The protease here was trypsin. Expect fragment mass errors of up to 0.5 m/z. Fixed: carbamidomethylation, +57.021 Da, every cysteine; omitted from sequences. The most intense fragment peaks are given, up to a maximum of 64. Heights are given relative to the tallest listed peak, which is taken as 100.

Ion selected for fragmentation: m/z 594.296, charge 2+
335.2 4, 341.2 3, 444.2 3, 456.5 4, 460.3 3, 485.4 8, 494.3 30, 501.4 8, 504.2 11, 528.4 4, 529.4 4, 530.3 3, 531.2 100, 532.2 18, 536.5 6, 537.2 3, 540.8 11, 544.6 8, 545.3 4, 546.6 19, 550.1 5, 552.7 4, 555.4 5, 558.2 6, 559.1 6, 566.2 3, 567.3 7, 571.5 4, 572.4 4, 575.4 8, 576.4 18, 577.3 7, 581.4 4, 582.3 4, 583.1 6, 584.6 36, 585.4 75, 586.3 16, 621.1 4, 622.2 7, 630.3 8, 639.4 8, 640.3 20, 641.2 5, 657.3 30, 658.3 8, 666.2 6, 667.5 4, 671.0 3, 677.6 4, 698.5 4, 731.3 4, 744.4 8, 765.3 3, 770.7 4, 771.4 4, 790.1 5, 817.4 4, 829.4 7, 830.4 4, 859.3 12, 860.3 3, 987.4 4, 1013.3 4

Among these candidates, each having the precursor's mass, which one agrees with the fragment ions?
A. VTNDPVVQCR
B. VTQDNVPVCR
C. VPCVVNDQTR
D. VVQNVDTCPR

The answer is VTQDNVPVCR, option B. Matched ions (b and y): 5 for A, 12 for B, 4 for C and 2 for D.

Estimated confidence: firm, 99%
Annotated peaks:
m/z 531.2: y4
m/z 585.4: prec-H2O(2+)
m/z 494.3: y8(2+)
m/z 657.3: b6
m/z 640.3: b6-NH3
m/z 532.2: y4 iso1
m/z 859.3: y7
m/z 744.4: y6
m/z 485.4: y8-H2O(2+)
m/z 639.4: b6-H2O
m/z 658.3: b6 iso1
m/z 630.3: y5
m/z 558.2: b5
m/z 641.2: b6-NH3 iso1
m/z 987.4: y8
m/z 335.2: y2
m/z 860.3: y7 iso1
m/z 444.2: b4